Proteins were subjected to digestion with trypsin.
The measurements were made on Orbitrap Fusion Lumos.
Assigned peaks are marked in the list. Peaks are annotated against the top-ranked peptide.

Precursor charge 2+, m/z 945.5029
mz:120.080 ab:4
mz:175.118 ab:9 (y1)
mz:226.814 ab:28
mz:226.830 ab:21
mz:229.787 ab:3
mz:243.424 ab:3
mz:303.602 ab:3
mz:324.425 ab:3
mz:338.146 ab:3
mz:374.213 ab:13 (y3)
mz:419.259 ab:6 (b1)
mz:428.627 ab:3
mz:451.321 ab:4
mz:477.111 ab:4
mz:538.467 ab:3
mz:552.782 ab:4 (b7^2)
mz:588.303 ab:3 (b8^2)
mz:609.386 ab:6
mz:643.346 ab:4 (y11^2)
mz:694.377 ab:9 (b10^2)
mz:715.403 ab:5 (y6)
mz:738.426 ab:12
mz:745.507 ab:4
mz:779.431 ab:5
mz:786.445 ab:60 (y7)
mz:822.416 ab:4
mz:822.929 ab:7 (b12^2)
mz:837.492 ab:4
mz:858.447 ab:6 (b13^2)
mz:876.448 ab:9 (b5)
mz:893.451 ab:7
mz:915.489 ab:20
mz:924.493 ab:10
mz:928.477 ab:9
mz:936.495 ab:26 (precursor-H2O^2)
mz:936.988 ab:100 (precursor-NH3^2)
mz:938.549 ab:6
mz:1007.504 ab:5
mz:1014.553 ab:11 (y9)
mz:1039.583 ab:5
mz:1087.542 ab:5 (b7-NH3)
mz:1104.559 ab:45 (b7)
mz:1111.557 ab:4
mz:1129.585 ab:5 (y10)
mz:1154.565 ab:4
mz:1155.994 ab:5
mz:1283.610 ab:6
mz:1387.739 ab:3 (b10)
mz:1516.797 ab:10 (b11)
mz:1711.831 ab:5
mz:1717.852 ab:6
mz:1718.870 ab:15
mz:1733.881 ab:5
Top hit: (tmtpro)-NGERDIDALVEQAR [99%]
Formula: C72[13C]7H133N23[15N]2O28; Calculated mass: 1888.9927 Da; Precursor error: -0.8 ppm; Intensity explained: 60%; Neutral mass: 1888.991 Da; Residues the ladder does not order: G2-E3, I6-D7, L9-V10